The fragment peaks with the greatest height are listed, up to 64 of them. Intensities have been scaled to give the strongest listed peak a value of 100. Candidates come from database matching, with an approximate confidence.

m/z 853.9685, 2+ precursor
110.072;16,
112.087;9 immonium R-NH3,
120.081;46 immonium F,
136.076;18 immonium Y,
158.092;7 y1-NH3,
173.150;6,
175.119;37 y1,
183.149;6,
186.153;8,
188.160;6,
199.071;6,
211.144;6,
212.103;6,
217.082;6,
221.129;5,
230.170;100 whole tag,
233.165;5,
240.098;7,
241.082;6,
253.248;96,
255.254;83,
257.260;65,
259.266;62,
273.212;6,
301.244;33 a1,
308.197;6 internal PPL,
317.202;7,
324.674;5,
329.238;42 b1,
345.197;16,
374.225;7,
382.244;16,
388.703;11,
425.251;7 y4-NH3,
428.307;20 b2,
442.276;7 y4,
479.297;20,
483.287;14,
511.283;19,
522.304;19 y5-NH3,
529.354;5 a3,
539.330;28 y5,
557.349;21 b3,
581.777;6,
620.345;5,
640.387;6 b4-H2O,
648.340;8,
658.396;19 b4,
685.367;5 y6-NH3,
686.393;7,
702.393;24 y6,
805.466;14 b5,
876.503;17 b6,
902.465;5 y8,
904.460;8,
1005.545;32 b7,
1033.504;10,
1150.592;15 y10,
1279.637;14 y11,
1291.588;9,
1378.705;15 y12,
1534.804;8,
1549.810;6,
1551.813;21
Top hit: (+229.16)-VVETFAEYPPLGR, probability 99%
Elemental formula: C77[13C]4H124N17[15N]O22
Precursor error: -1.0 ppm
Share of listed intensity explained: 48%
Bond coverage: 10 of 12
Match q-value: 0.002
Neutral mass: 1705.922 Da
Order not shown by the fragments: P10-G12

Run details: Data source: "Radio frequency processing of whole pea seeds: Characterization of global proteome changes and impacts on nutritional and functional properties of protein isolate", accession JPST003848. Organism(s): Lathyrus oleraceus subsp. oleraceus. Sample details: material: seed protein isolate. Proteins were proteolysed with trypsin. Recorded on Q Exactive.